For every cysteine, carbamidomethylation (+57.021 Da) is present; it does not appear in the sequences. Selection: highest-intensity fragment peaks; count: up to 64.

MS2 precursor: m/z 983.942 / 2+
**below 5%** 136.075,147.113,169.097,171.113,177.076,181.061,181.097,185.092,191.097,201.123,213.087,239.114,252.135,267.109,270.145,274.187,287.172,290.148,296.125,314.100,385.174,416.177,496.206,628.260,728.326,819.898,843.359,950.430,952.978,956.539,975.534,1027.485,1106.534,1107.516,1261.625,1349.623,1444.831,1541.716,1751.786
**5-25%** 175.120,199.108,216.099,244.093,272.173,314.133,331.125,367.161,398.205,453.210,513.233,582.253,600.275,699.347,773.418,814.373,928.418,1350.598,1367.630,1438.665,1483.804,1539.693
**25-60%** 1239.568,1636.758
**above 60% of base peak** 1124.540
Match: SQDPTAQDPVNDVFYDR
Confidence: 0.99
Mods: none; Formula: C84H123N23O32; Theoretical neutral mass: 1965.8704 Da; Explained intensity: 79%; Cleavages seen: 14 of 16; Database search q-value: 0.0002; From protein: Peptidoglycan biosynthesis protein MviN (mviN2, A0ABY3Z332); Protein positions: 46-62; Protein's organism: Streptomyces rimosus; Residues the ladder does not order: S1-Q2, A6-Q7
Marked peaks: imm. Y = 136.075; int(PT-CO) = 171.113; y1 = 175.120; int(PT-H2O) = 181.097; int(DP-CO) = 185.092; int(PT) = 199.108; int(DP) = 213.087; b2 = 216.099; int(QD) = 244.093; int(PTA-H2O) = 252.135; int(PTA) = 270.145; y2 = 290.148; int(DPT-H2O) = 296.125; b3-NH3 = 314.100; int(DPT) = 314.133; b3 = 331.125; int(DPTA) = 385.174; int(PTAQ) = 398.205; int(TAQD) = 416.177; y3 = 453.210; int(PTAQD) = 513.233; b6-H2O = 582.253; y4 = 600.275; y5 = 699.347; b7 = 728.326; y6 = 814.373; b8 = 843.359; y7 = 928.418; y8 = 1027.485; y9-H2O = 1106.534; y9-NH3 = 1107.516; y9 = 1124.540; y10 = 1239.568; b13-NH3 = 1350.598; y12 = 1438.665; y13 = 1539.693; y14 = 1636.758; y15 = 1751.786

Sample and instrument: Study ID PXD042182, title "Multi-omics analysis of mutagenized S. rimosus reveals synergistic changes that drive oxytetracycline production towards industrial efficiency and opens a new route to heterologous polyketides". Sample organism: Streptomyces rimosus subsp. rimosus. Recorded for this sample: material: cells. The proteins underwent trypsin digestion. For these measurements the instrument was Q Exactive HF. Where isotope peaks gave a fragment's charge, it was converted to its singly charged m/z.